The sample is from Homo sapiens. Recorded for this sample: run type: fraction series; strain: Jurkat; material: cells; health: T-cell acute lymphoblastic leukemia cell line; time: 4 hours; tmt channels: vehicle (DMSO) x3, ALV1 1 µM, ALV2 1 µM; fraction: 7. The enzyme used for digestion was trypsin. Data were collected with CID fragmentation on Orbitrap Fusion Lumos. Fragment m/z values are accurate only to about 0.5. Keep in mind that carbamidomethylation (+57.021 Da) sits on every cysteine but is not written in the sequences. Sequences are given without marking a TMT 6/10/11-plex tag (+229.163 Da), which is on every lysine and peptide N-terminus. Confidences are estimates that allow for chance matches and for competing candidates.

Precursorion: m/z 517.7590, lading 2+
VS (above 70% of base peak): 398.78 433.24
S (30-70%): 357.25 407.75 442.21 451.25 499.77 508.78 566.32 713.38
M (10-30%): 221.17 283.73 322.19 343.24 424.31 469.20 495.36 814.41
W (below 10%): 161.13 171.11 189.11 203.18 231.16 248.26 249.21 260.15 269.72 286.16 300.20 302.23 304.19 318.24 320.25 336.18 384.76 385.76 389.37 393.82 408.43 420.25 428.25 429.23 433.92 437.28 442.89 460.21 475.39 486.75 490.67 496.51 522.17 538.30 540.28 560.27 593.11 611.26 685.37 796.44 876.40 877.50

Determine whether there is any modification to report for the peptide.
No, there is none to report.

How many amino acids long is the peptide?
Its length is 8 residues.

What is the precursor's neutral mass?
1033.503 Da [(m/z − 1.00728) × 2].

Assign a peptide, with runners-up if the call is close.
GHAAFTSD 99%

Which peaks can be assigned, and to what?
mz,ion
203.18,y2-H2O
221.17,y2
283.73,b4^2
304.19,y3-H2O
322.19,y3
357.25,b5^2
407.75,b6^2
424.31,b2
451.25,b7^2 or y4-H2O
469.20,y4
495.36,b3
496.51,b3 isotope
508.78,precursor-H2O^2
540.28,y5
566.32,b4
611.26,y6
685.37,a5
713.38,b5
796.44,b6-H2O
814.41,b6

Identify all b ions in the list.
b2, b3, b4, b5 and b6.

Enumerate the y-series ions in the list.
y2, y3, y4, y5 and y6.